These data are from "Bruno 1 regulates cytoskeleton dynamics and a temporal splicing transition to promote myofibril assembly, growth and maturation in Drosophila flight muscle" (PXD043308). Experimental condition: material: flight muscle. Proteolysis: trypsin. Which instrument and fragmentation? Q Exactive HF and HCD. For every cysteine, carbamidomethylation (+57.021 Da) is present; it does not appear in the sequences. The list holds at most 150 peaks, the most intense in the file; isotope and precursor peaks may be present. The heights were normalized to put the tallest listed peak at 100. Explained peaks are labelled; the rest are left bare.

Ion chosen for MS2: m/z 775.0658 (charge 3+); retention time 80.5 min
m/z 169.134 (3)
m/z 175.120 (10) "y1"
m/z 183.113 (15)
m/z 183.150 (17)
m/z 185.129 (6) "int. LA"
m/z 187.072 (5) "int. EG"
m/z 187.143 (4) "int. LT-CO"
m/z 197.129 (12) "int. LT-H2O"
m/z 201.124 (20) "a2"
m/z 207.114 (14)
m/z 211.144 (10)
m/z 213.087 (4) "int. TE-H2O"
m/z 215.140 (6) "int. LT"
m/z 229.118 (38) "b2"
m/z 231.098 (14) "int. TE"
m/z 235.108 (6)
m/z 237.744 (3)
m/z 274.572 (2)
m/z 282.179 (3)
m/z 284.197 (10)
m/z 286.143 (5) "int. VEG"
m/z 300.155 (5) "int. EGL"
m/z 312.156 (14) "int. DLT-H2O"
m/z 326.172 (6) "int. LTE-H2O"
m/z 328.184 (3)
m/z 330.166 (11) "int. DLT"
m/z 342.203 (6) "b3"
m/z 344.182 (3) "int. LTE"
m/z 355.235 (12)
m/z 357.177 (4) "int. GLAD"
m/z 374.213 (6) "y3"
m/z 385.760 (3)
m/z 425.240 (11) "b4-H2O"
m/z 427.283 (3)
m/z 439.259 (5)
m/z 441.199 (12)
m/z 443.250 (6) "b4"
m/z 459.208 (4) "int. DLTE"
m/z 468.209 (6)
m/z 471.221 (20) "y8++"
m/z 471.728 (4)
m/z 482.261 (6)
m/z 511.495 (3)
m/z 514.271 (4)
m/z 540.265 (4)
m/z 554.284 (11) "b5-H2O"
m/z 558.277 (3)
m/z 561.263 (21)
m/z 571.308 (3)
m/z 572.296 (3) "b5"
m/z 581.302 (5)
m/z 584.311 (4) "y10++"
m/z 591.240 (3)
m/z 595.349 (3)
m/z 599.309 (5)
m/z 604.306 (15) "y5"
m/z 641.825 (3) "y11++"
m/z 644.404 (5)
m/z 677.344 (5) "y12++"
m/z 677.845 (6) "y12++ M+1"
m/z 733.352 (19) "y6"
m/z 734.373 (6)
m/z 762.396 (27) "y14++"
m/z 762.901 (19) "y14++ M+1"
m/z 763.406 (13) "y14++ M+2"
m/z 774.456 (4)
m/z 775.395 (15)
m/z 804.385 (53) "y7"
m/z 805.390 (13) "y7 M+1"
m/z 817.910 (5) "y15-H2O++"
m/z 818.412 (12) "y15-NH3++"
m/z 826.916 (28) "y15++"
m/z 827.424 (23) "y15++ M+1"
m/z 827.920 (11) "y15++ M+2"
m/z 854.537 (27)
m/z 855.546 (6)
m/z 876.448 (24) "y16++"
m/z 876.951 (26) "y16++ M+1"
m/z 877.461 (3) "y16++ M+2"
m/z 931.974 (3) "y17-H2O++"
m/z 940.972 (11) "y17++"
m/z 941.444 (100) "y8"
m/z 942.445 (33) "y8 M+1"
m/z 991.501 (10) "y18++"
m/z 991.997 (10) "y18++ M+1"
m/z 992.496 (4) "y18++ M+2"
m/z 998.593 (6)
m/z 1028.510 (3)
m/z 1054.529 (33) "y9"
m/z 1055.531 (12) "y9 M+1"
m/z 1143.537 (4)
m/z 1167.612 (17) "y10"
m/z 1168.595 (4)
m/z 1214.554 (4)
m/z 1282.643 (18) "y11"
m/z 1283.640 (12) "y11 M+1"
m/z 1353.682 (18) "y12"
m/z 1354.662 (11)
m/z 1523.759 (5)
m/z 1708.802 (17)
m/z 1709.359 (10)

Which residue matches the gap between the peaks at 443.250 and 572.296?
The difference is 129.046, which corresponds to glutamate (E), residue mass 129.043.

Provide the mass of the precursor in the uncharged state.
The m/z less the proton mass (1.00728), all multiplied by 3, is 2322.176 Da.

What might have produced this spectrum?
LDLTEVEGLADLIHAETEAQR
P(correct): 99%
Could also be: n/a

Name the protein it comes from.
RE57978p (Dmel\CG18528, Q9VC87), residues 143 to 163.

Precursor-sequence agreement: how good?
+2.3 ppm, based on a calculated m/z of 775.0640.